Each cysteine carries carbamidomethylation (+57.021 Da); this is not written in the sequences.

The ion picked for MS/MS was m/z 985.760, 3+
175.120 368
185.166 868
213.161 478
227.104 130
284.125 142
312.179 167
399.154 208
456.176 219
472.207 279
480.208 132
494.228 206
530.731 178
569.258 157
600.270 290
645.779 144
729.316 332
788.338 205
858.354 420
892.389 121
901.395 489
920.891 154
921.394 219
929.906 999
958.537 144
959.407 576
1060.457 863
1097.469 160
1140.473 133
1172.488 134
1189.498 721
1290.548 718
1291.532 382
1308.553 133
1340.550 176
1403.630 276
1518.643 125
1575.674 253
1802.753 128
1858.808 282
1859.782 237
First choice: IVTSM(+15.99)ECM(+15.99)IGPEGDLTETTEEQCHR - confident
PTMs: oxidation on M5 and oxidation on M8 | Cleavages seen: 16 of 24 | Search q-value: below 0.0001 | Order taken from the database: I1-V2, T3-I9, P11-E12
Peak annotations:
  175.12 y1
  185.17 a2
  213.16 b2
  227.10 int PE
  284.13 int GPE
  312.18 y2
  399.15 int PEGD
  472.21 y3
  480.21 y7++
  530.73 y8++
  600.27 y4
  645.78 y10++
  729.32 y5
  788.34 y13++
  858.35 y6
  892.39 y15-H2O++
  901.40 y15++
  920.89 y16-H2O++
  921.39 y16-NH3++
  929.91 y16++
  959.41 y7
  1060.46 y8
  1097.47 b9
  1172.49 y9-NH3
  1189.50 y9
  1290.55 y10
  1403.63 y11
  1518.64 y12
  1575.67 y13
  1858.81 y16

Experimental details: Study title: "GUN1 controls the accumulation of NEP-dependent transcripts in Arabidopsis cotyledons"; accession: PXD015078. The sample was taken from Arabidopsis thaliana. Sample conditions: strain: Col-0; genotype: wild type; material: seedlings (cotyledons); treatment: lincomycin; time: 6 days after sowing; extract: soluble protein fraction. enzyme=trypsin. The peptides were measured on Q Exactive.